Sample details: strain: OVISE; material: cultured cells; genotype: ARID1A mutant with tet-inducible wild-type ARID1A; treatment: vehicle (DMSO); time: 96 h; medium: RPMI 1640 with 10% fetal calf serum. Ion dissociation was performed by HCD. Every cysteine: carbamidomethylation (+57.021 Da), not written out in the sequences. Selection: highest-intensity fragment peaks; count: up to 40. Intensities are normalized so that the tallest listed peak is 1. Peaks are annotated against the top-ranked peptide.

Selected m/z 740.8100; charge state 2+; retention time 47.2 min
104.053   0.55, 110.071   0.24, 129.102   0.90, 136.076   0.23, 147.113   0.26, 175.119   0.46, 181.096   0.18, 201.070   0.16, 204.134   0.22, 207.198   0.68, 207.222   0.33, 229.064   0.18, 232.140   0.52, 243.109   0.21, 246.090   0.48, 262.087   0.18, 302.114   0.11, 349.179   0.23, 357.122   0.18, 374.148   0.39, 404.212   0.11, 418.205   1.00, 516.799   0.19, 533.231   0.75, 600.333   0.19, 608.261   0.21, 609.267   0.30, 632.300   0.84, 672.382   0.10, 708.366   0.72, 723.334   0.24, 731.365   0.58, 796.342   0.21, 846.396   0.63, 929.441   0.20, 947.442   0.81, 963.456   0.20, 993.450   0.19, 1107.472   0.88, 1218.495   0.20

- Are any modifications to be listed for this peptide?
  No, none to report.

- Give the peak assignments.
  {"y1 +R": 175.119, "y2 +G": 232.140, "y4 +GE": 418.205, "y5 +D": 533.231, "y6 +V": 632.300, "y7 +V": 731.365, "y8 +D": 846.396, "y9 +T": 947.442, "y10 +C": 1107.472, "b2 +MN": 246.090, "b3 +Q": 374.148, "y9-H2O": 929.441, "y11-NH3": 1218.495, "y11-H2O++": 609.267, "b2-NH3": 229.064, "b3-NH3": 357.122, "NQ internal": 243.109, "CT internal": 262.087, "imm M": 104.053}

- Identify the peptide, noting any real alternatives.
  MNQCTDVVDGEGR
Conf.: 0.99